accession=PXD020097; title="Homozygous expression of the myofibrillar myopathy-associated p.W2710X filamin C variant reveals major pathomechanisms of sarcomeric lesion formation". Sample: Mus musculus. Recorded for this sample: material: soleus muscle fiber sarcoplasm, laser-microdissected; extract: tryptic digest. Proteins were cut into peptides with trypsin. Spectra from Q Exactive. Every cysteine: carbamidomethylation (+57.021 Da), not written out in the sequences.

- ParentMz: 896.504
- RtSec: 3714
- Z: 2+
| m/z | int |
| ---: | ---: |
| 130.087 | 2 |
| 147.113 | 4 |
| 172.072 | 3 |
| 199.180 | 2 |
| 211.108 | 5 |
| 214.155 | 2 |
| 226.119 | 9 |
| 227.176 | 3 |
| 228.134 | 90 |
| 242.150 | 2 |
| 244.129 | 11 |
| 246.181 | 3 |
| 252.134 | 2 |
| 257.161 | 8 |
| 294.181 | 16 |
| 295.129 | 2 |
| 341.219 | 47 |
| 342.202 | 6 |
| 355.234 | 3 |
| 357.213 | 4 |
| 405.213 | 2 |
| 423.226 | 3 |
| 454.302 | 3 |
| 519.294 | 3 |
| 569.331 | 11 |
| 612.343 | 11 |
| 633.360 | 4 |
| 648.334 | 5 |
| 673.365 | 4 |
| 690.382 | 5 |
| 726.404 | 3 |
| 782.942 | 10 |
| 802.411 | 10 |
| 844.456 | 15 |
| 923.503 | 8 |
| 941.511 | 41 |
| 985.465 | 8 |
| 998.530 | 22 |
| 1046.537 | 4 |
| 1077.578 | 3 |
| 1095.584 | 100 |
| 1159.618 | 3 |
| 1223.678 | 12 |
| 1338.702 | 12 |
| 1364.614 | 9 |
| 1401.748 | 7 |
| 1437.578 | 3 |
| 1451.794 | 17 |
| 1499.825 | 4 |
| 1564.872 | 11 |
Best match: VQILDKPGPPGGPIEFK (confidence 99%)
Formula: C84H134N20O23; Calculated mass: 1790.9931 Da; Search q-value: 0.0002; Source protein: Titin (Ttn, A2ASS6); Protein's organism: Mus musculus; Precursor neutral mass: 1790.993 Da
Peak labels:
147.11  y(1)
294.18  y(2)
423.23  y(3)
633.36  y(5)
690.38  y(6)
844.46  y(8)
941.51  y(9)
998.53  y(10)
1095.58  y(11)
1223.68  y(12)
612.34  y(12)²⁺
1338.70  y(13)
1451.79  y(14)
726.40  y(14)²⁺
1564.87  y(15)
782.94  y(15)²⁺
228.13  b(2)
341.22  b(3)
454.30  b(4)
569.33  b(5)
130.09  y(1)-NH3
405.21  y(3)-H2O
923.50  y(9)-H2O
1077.58  y(11)-H2O
211.11  b(2)-NH3
199.18  IL-CO internal
214.16  QI-CO internal
227.18  IL internal
242.15  QI internal
244.13  DK internal
252.13  PGP internal
342.20  ILD internal
355.23  QIL internal
357.21  LDK internal
519.29  PPGGPI internal